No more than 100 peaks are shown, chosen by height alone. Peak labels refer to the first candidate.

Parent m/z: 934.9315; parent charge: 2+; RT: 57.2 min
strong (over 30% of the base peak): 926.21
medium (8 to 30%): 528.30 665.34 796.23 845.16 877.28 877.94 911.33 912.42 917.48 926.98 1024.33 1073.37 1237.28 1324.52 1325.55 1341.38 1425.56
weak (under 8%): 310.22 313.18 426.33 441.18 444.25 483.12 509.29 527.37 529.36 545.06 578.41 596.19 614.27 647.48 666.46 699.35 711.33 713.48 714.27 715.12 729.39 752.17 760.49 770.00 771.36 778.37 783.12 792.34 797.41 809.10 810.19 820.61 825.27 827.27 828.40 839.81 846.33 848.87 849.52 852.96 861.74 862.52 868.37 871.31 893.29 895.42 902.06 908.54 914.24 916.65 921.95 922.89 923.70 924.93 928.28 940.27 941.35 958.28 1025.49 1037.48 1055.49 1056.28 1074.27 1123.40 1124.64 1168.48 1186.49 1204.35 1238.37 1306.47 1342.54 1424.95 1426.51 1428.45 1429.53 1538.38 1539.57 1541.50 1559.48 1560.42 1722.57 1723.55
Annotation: {"528.30": "y4", "529.36": "y4 13C", "614.27": "b7-H2O", "665.34": "y5", "666.46": "y5 13C", "796.23": "y6", "797.41": "y6 13C", "827.27": "b9-H2O", "845.16": "b9", "846.33": "b9 13C", "848.87": "y15 2+", "877.28": "y16 2+", "911.33": "y7", "912.42": "y7 13C", "926.21": "prec-H2O 2+", "940.27": "b10-H2O", "958.28": "b10", "1024.33": "y8", "1025.49": "y8 13C", "1073.37": "b11", "1074.27": "b11 13C", "1123.40": "y9", "1186.49": "b12-H2O", "1204.35": "b12", "1237.28": "y10", "1238.37": "y10 13C", "1324.52": "y11", "1325.55": "y11 13C", "1341.38": "b13", "1342.54": "b13 13C", "1425.56": "y12", "1426.51": "y12 13C", "1428.45": "b14", "1429.53": "b14 13C", "1559.48": "b15", "1560.42": "b15 13C", "1722.57": "b16", "1723.55": "b16 13C"}
Proposed sequence: DGGTLTSNVIDMHSMYK (confident, 99%)
Modified residues: none | Chemical formula: C78H125N21O28S2 | Share of listed intensity explained: 67% | Bonds covered: 14 of 16 | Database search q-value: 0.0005 | Protein: Putative endopeptidase (SAMN02745229_03745, A0A1M6EM26) | Residues: 450-466 | Protein's organism: Butyrivibrio fibrisolvens | Observed mass: 1867.848 Da | Residues the ladder does not order: G3-L5

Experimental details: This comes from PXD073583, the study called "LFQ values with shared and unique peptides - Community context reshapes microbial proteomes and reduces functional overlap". Cell pellets sonicated, proteins separated by SDS-PAGE with in-gel digestion, or S-Trap plus basic pH reversed-phase fractionation for pairwise pellets; supernatants enriched with StrataClean beads then gel. C18 nanoLC, CID data-dependent MS/MS on LTQ Orbitrap, Velos Pro or Elite. Conditions of this sample: medium: YCFA medium. Protease: trypsin. The fragmentation method was CID. Expect fragment mass errors of up to 0.5 m/z.